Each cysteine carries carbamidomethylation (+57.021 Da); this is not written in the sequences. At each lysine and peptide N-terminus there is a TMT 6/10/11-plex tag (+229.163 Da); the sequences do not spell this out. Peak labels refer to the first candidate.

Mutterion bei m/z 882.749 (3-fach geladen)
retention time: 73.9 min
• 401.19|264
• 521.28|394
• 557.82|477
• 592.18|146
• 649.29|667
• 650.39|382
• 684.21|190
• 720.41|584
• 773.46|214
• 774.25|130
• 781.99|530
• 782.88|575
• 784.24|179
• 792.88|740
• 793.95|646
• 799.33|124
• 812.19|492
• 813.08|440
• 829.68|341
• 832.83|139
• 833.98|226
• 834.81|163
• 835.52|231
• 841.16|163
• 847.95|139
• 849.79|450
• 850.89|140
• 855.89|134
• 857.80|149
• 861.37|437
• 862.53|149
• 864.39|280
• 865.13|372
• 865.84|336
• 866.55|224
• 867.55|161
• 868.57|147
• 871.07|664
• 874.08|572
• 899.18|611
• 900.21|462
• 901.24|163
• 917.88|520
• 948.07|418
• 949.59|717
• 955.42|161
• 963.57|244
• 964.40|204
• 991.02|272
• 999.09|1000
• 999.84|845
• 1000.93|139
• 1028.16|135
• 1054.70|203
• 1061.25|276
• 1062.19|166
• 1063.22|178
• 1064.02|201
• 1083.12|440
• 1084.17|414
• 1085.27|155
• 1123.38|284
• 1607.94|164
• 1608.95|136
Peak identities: 401.19 b2, 521.28 y5, 592.18 y6, 649.29 y7, 684.21 b5, 720.41 y8, 781.99 y15^2, 792.88 b13^2, 812.19 b6, 833.98 y9, 849.79 b14^2, 874.08 y17^2, 899.18 b7, 917.88 y18^2, 948.07 y10, 963.57 b16^2, 999.09 b17^2, 1061.25 y11, 1062.19 y11 iso1, 1063.22 b19^2, 1123.38 y22^2
Leading candidate: GNPGEQSPSPEQFINNAGAGDSSR at M+1
P(correct): 0.35
Next best: GNPGEQSPSPEQFINN(deam)AGAGDSSR 0.35; GNPGEQSPSPEQFIN(deam)NAGAGDSSR 0.10
Species: Homo sapiens | Neutral mass: 2645.225 Da (M+1 peak)

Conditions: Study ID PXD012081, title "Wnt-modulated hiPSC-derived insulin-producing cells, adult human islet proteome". The sample was taken from Homo sapiens. Recorded for this sample: run type: fraction series; material: hiPSC-derived pancreatic endocrine cells and adult pancreatic islets (mixed in TMT pool); extract: basic pH reversed-phase peptide fraction. Peptides were produced with trypsin as the protease. Note that the data were acquired on Orbitrap Fusion with CID fragmentation. Fragment masses are of low resolution, good to about 0.5 m/z.